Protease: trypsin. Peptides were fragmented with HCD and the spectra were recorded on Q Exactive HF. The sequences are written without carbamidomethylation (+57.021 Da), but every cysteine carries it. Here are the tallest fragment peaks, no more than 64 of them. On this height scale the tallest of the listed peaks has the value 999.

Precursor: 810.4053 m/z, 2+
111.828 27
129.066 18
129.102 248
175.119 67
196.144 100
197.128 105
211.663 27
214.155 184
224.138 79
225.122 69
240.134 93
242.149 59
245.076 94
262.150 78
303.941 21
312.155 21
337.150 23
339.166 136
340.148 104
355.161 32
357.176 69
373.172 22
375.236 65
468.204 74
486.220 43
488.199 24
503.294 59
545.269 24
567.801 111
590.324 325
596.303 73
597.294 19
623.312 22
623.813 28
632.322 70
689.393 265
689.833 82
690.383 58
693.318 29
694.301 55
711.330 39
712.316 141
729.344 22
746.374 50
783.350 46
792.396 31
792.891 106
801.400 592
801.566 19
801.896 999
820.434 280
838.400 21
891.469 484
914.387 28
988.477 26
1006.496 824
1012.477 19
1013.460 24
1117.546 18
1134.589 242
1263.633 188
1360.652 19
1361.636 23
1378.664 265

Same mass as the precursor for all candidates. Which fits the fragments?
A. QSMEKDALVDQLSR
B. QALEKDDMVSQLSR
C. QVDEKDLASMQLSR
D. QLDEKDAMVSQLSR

D, sequence QLDEKDAMVSQLSR.

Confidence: 0.99
Fragment ions:
parent-NH3++ 801.90
y_9 1006.50
parent-H2O++ 801.40
y_8 891.47
y_5 590.32
y_7 820.43
y_6 689.39
y_12 1378.66
y_10 1134.59
y_11 1263.63
a_2 214.16
b_6-NH3 712.32
b_3-H2O 339.17
y_10++ 567.80
b_3-NH3 340.15
int(DE) 245.08
y_12++ 689.83
b_2-H2O 224.14
y_2 262.15
b_4-H2O 468.20
b_5-H2O 596.30
y_11++ 632.32
b_2-NH3 225.12
b_3 357.18
y_1 175.12
y_3 375.24
b_2 242.15
y_4 503.29
y_13++ 746.37
b_7-NH3 783.35
b_4 486.22
b_6-H2O 711.33
int(DEK-H2O) 355.16
y_11-NH3++ 623.81
b_8-NH3 914.39
y_9-H2O 988.48
b_9-NH3 1013.46
int(DEKD) 488.20
y_12-NH3 1361.64
b_6 729.34
int(DEK) 373.17
y_11-H2O++ 623.31
b_9-H2O 1012.48
b_5-NH3 597.29
y_12-H2O 1360.65